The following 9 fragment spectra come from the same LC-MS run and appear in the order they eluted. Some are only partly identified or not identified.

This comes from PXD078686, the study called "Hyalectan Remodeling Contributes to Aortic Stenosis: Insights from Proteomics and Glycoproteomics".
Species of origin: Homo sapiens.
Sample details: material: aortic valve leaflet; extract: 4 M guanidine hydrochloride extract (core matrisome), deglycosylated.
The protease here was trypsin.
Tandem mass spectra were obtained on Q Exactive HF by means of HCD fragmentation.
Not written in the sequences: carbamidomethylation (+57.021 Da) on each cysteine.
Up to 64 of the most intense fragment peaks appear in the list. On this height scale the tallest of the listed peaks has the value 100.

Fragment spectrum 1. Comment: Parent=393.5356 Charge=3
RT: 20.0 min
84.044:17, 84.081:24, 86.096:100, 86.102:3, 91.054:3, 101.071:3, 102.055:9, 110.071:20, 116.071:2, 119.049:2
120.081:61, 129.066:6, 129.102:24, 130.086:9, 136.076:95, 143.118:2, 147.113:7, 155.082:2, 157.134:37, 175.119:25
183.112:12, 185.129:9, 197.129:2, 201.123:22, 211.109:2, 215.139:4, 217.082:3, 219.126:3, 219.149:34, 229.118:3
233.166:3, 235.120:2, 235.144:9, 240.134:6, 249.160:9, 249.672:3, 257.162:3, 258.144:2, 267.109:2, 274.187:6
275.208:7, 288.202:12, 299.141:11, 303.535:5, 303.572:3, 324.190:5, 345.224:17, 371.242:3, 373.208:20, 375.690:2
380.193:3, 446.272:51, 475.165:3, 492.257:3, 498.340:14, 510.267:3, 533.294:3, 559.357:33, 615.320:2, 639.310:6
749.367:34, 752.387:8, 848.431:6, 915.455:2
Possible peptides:
1. VYYLEHPEK via the M+1 peak (very likely)
Elemental formula: C56H80N12O16
Matched intensity: 43%
Assignments: y_1 = 147.113; y_3 = 373.208; y_4 = 510.267; y_5 = 639.310; y_6 = 752.387; y_7 = 915.455; y_1-18 = 129.102; y_1-17 = 130.086; y_2-18 = 258.144; y_4-18 = 492.257; a_2 = 235.144; internal LEH = 380.193; imm. E-18 = 84.044; imm. K-17 = 84.081; imm. L/I = 86.096; imm. E = 102.055; imm. H = 110.071; imm. Y = 136.076

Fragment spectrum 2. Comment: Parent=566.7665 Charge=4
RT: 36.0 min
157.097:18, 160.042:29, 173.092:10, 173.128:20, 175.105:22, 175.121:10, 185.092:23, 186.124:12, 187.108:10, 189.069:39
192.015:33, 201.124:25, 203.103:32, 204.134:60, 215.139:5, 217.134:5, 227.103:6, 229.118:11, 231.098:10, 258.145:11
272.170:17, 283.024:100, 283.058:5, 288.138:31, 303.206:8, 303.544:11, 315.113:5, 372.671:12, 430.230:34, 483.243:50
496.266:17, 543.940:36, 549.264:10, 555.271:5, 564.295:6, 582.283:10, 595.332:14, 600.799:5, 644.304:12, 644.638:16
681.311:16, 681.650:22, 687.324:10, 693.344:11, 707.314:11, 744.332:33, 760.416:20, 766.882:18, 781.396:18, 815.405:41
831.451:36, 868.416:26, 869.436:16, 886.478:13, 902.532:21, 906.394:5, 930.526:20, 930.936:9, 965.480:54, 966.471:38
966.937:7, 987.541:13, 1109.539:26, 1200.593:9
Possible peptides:
1. TTEADDPFKDRELPGCPEGK via the M+2 peak (very likely)
Elemental formula: C95H148N26O36S
Matched intensity: 31%
Assignments: y_2 = 204.134; y_4 = 430.230; y_7 = 744.332; y_7^2+ = 372.671; y_12^2+ = 693.344; y_13^2+ = 766.882; y_14^2+ = 815.405; y_14^3+ = 543.940; y_15^3+ = 582.283; y_17^3+ = 644.304; y_18^3+ = 687.324; b_2 = 203.103; y_2-18 = 186.124; y_2-17 = 187.108; b_2-18 = 185.092; a_2 = 175.105; internal PGC = 315.113; y_17^3+ M+1 = 644.638

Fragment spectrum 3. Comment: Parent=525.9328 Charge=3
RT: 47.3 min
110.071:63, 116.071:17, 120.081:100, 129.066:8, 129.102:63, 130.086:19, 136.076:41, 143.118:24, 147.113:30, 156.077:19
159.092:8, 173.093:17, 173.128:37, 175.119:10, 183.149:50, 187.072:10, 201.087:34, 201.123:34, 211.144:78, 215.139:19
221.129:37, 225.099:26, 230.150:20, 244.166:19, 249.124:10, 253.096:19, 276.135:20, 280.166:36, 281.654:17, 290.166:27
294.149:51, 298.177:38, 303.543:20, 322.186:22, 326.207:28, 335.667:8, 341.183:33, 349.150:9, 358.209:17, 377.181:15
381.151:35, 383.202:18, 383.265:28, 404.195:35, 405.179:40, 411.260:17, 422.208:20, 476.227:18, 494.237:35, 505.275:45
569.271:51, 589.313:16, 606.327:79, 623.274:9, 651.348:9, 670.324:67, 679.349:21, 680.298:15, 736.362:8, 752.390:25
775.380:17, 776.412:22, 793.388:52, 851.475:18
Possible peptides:
1. LN[+0.9840]HQLEGLTFQM[+15.9949]K (likely)
2. LNHQ[+0.9840]LEGLTFQM[+15.9949]K (long shot)
Assignments under the best match: y_1 = 147.113; y_2 = 294.149; y_3 = 422.208; y_4 = 569.271; y_5 = 670.324; y_5^2+ = 335.667; b_4 = 494.237; b_6 = 736.362; b_7 = 793.388; y_1-18 = 129.102; y_1-17 = 130.086; y_2-64 = 230.150; y_3-64 = 358.209; y_3-18 = 404.195; y_3-17 = 405.179; y_4-64 = 505.275; y_5-64 = 606.327; y_6-18^2+ = 383.202; b_3-17 = 349.150; b_4-18 = 476.227; b_5-18 = 589.313; b_7-18 = 775.380; a_2 = 201.123; internal TFQ = 377.181; internal N[+0.9840]HQ = 381.151; imm. H = 110.071; imm. F = 120.081

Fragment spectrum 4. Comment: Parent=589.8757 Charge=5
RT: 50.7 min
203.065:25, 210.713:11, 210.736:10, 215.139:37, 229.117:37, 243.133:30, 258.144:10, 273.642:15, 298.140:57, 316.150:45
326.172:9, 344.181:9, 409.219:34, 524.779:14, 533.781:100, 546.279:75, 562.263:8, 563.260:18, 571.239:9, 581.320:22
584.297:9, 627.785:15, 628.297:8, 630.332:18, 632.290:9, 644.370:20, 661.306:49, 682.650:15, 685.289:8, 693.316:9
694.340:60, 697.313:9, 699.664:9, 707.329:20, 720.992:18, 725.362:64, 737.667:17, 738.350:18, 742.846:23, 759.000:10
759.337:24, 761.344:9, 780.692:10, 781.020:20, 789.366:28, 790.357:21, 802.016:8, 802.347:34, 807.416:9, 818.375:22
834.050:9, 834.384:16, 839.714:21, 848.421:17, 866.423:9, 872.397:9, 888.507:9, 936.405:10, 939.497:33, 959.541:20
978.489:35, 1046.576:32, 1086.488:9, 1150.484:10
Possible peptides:
1. IDSLLEN[+0.9840]DRQQTHMLDVM[+15.9949]QDHFSR (toss-up)
2. IDSLLENDRQQ[+0.9840]THMLDVM[+15.9949]QDHFSR (long shot)
3. IDSLLENDRQ[+0.9840]QTHMLDVM[+15.9949]QDHFSR (long shot)
Assignments under the best match: y_3 = 409.219; y_4 = 546.279; y_4^2+ = 273.642; y_5 = 661.306; y_6 = 789.366; y_7 = 936.405; y_9 = 1150.484; y_10^2+ = 632.290; y_18^3+ = 759.000; y_19^3+ = 802.016; y_20^3+ = 839.714; b_2 = 229.117; b_3 = 316.150; y_7-64 = 872.397; y_9-64 = 1086.488; b_3-18 = 298.140; y_18^3+ M+1 = 759.337

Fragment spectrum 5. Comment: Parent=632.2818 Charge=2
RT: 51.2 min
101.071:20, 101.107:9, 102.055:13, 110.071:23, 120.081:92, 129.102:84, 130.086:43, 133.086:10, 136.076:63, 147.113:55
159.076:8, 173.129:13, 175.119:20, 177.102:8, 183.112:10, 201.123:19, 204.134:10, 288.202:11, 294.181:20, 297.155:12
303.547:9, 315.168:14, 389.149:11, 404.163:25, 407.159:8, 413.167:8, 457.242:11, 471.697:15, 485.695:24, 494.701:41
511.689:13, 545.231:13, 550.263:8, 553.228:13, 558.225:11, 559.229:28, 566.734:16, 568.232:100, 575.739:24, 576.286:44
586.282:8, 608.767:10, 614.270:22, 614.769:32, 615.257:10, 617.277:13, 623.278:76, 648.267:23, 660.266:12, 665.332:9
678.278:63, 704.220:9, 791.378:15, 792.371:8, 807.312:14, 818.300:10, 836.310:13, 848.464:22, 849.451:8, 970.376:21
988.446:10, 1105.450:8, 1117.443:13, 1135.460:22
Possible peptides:
1. ISNIPDEYFK plus a calcium ion in place of two protons (+37.947 Da), site not determined (very likely)
Assignments: y_1 = 147.113; y_2 = 294.181; y_3 = 457.242; y_4 = 586.282; y_6 = 836.310; y_9^2+ = 575.739; b_2 = 201.123; b_3 = 315.168; b_6 = 678.278; b_7 = 807.312; b_8 = 970.376; b_9 = 1117.443; y_1-18 = 129.102; y_1-17 = 130.086; y_6-18 = 818.300; y_9-18^2+ = 566.734; b_2-18 = 183.112; b_3-18 = 297.155; b_6-18 = 660.266; a_2 = 173.129; prec-18^2+ = 623.278; imm. K = 101.107; imm. E = 102.055; imm. F = 120.081; imm. Y = 136.076

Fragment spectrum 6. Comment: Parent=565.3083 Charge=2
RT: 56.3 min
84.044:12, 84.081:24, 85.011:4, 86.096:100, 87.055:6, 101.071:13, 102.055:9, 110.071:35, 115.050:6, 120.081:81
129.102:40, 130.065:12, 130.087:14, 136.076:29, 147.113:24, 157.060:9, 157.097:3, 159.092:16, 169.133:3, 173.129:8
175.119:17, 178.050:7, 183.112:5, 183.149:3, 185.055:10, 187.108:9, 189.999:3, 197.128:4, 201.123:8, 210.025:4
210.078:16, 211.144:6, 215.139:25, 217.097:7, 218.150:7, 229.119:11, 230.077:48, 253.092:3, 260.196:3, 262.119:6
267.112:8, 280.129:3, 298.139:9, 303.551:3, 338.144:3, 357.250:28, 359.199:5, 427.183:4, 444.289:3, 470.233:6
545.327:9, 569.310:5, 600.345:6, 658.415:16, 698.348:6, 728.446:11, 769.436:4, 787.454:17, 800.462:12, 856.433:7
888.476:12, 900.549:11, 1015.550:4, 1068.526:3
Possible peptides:
1. NN[+0.9840]LELSTPLK (very likely)
2. N[+0.9840]NLELSTPLK (long shot)
Elemental formula: C49H84N12O18
Matched intensity: 44%
Assignments under the best match: y_1 = 147.113; y_2 = 260.196; y_3 = 357.250; y_5 = 545.327; y_6 = 658.415; y_7 = 787.454; y_8 = 900.549; y_9 = 1015.550; b_2 = 230.077; y_1-18 = 129.102; y_1-17 = 130.087; y_7-18 = 769.436; a_1 = 87.055; imm. E-18 = 84.044; imm. K-17 = 84.081; imm. L/I = 86.096; imm. E = 102.055

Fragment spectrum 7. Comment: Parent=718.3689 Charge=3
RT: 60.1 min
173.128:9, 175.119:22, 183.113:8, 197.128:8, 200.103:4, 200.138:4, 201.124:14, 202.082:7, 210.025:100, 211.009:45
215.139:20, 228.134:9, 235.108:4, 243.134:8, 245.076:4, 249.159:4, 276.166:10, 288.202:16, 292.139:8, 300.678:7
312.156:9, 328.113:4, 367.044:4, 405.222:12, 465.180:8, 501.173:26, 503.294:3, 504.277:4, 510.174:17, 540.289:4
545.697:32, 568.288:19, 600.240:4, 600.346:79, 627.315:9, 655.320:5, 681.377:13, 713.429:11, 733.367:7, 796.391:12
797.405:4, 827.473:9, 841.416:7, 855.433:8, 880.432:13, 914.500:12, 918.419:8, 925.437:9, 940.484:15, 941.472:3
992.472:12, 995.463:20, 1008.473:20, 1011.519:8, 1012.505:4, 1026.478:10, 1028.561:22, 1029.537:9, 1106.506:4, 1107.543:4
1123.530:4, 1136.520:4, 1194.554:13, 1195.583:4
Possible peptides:
1. [+26.0157]-HQLYIDETVNSNIPTNLR (very likely)
Matched intensity: 36%
Assignments: y_1 = 175.119; y_2 = 288.202; y_4 = 503.294; y_5 = 600.346; y_5^2+ = 300.678; y_6 = 713.429; y_7 = 827.473; y_8 = 914.500; y_9 = 1028.561; b_2 = 292.139; b_3 = 405.222; b_4 = 568.288; b_5 = 681.377; b_6 = 796.391; b_7 = 925.437; b_8 = 1026.478; y_9-17 = 1011.519; b_8-18 = 1008.473; b_9-18 = 1107.543; a_4 = 540.289

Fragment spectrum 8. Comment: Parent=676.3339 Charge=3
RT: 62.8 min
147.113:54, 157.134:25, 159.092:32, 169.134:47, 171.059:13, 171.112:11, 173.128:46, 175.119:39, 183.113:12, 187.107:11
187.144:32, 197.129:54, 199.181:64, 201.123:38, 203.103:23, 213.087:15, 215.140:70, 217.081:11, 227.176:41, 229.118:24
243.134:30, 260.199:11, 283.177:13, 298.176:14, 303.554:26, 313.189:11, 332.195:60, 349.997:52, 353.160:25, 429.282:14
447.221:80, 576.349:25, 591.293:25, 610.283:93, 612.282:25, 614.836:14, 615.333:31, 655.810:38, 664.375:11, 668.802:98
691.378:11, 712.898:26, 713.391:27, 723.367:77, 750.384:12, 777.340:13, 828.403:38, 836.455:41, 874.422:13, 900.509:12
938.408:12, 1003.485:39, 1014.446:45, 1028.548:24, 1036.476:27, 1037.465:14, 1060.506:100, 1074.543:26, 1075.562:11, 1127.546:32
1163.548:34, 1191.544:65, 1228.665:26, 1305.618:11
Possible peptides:
1. ITFRPDSADGMLLYN[+0.9840]GQK (near certain)
Elemental formula: C89H139N23O29S
Matched intensity: 38%
Assignments: y_1 = 147.113; y_3 = 332.195; y_4 = 447.221; y_5 = 610.283; y_6 = 723.367; y_7 = 836.455; b_2 = 215.140; b_9 = 1003.485; b_10 = 1060.506; b_11 = 1191.544; b_2-18 = 197.129; a_2 = 187.144; a_11 = 1163.548

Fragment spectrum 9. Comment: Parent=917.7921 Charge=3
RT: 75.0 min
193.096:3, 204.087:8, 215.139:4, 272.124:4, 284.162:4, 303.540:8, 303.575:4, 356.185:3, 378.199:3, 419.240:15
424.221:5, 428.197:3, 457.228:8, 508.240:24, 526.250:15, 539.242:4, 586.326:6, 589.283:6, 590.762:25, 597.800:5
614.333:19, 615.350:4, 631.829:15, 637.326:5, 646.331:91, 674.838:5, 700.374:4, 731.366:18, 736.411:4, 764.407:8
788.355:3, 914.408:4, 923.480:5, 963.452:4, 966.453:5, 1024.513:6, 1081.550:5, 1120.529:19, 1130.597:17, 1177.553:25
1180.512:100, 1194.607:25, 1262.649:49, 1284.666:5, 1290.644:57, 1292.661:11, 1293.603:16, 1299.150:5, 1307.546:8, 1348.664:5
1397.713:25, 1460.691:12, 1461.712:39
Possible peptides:
1. GPP[+15.9949]GRP[+15.9949]GLP[+15.9949]GADGLP[+15.9949]GPP[+15.9949]GTMLM[+15.9949]LPFR (long shot)
2. GPP[+15.9949]GRP[+15.9949]GLP[+15.9949]GADGLP[+15.9949]GPP[+15.9949]GTM[+15.9949]LMLPFR (long shot)
Assignments under the best match: y_3 = 419.240; y_7 = 923.480; y_8 = 1024.513; y_9 = 1081.550; y_10 = 1194.607; y_10^2+ = 597.800; y_11^2+ = 646.331; y_12 = 1348.664; y_12^2+ = 674.838; y_13 = 1461.712; y_13^2+ = 731.366; y_25^2+ = 1299.150; b_8 = 764.407; b_12 = 1120.529; b_13 = 1177.553; b_13^2+ = 589.283; b_14 = 1290.644; b_16 = 1460.691; y_10-64 = 1130.597; y_11-64^2+ = 614.333; y_11-18^2+ = 637.326; y_12-64 = 1284.666; y_13-64 = 1397.713; a_8 = 736.411; a_14 = 1262.649; internal P[+15.9949]GT = 272.124; internal P[+15.9949]GL = 284.162; internal P[+15.9949]GPP[+15.9949]GT = 539.242